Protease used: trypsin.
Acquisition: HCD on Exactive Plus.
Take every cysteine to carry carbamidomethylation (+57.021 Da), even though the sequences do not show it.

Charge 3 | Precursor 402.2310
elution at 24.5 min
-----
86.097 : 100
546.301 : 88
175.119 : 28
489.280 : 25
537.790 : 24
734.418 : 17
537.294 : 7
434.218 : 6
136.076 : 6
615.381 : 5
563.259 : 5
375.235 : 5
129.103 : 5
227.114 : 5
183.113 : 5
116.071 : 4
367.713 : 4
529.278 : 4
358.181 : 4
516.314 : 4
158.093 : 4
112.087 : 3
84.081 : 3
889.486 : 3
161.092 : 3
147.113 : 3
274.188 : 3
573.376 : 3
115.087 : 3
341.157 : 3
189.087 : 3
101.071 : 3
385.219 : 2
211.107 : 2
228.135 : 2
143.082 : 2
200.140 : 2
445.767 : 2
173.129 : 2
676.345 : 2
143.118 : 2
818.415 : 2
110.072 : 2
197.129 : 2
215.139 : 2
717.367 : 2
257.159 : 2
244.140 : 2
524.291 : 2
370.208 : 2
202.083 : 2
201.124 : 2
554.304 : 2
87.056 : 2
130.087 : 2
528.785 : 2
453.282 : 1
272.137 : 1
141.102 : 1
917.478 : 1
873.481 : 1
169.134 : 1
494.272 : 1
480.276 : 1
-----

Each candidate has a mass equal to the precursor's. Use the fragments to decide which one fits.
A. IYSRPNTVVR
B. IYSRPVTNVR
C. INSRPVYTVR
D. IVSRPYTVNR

Option C.

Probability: 0.99
Peak annotations:
| m/z | ion |
|---|---|
| 175.119 | y1 +R |
| 274.188 | y2 +V |
| 375.235 | y3 +T |
| 734.418 | y6 +PVY |
| 367.713 | y6^2+ |
| 445.767 | y7^2+ +R |
| 489.280 | y8^2+ +S |
| 546.301 | y9^2+ +N |
| 228.135 | b2 +IN |
| 158.093 | y1-NH3 |
| 257.159 | y2-NH3 |
| 480.276 | y8-H2O^2+ |
| 537.294 | y9-H2O^2+ |
| 537.790 | y9-NH3^2+ |
| 211.107 | b2-NH3 |
| 200.140 | a2 |
| 169.134 | PV-CO internal |
| 173.129 | TV-CO internal |
| 183.113 | TV-H2O internal |
| 197.129 | PV internal |
| 201.124 | TV internal |
| 202.083 | NS internal |
| 244.140 | SR internal |
| 358.181 | NSR internal |
| 86.097 | immonium L/I |
| 87.056 | immonium N |
| 112.087 | immonium R-NH3 |
| 136.076 | immonium Y |